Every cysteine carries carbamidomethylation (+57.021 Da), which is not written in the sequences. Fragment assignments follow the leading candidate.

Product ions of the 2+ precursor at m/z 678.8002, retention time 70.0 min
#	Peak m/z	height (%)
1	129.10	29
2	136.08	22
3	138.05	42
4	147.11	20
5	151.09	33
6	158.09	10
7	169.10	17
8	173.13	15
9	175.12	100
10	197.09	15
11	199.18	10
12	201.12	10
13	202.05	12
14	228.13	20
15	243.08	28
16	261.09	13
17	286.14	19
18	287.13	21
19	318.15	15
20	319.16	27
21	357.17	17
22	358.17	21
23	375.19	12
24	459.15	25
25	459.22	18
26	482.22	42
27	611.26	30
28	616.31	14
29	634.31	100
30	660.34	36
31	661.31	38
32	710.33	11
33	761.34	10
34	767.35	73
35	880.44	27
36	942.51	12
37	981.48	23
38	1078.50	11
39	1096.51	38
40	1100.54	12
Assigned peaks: y1+ (147.11); y3+ (319.16); y4+ (482.22); y5+ (611.26); y6+ (710.33); y7+ (767.35); y8+ (880.44); y9+ (981.48); y10+ (1096.51); b2+ (261.09); y1-H2O+ (129.10); y10-H2O+ (1078.50); b2-CH4SO+ (197.09); b2-H2O+ (243.08); b4-H2O+ (459.15); internal GVE (286.14); imm Y (136.08)
Sequence: (+42.01)-AM(+15.99)DTLGVEYGDK
P(correct): 75%
Other contenders: anything else - 25%

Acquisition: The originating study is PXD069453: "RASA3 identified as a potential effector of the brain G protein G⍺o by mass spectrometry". Sample source (organism): Mus musculus. Conditions of this sample: material: whole brain lysate immunoprecipitate; treatment: anti-Gαo IP, GTPγS; dose: 100 µM nucleotide; extract: gel plug in-gel tryptic digest. Proteins were proteolysed with trypsin. Spectra from Q Exactive Plus.